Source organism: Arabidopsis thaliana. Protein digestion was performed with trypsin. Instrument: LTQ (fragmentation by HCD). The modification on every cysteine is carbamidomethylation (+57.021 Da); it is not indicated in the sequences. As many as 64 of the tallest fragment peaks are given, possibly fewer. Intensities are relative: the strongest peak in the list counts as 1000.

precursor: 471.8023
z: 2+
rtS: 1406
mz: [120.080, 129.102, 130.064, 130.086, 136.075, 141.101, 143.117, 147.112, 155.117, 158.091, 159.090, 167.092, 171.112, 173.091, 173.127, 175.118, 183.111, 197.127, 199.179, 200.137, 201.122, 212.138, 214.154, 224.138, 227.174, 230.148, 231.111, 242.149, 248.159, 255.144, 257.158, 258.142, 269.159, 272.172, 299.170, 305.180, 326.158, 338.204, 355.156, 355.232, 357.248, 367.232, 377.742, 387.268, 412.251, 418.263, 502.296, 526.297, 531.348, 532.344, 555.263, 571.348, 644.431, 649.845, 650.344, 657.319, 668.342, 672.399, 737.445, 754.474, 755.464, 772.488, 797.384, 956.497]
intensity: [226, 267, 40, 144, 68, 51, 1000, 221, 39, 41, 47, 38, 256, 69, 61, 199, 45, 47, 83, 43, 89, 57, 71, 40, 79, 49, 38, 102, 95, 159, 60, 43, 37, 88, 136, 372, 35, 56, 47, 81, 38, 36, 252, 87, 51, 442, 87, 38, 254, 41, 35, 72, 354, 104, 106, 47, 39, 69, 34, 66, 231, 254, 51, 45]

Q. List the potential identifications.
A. GLQLILGTK
Reliability: secure, 99%

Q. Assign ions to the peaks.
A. 129.102 = y1-H2O, 130.086 = y1-NH3, 143.117 = a2, 147.112 = y1, 171.112 = b2, 199.179 = internal LI-CO, 201.122 = y4-NH3++, 214.154 = internal LQ-CO, 227.174 = internal LI, 230.148 = y2-H2O, 242.149 = internal LQ, 248.159 = y2, 299.170 = b3, 305.180 = y3, 355.232 = internal LQL, 377.742 = y7-H2O++, 412.251 = b4, 418.263 = y4, 531.348 = y5, 644.431 = y6, 754.474 = y7-H2O, 755.464 = y7-NH3, 772.488 = y7

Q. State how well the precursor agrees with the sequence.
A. Since the calculated m/z is 471.8028, the error works out to -1.0 ppm.

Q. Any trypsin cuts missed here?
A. Missed cleavages: none.

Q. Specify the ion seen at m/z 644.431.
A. At m/z 644.431 the ion is y6, which denotes the last 6 residues (LILGTK), charge 1+.

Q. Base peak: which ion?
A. m/z 143.117 is identified as a2, representing the first 2 residues (GL), charge 1+, minus CO.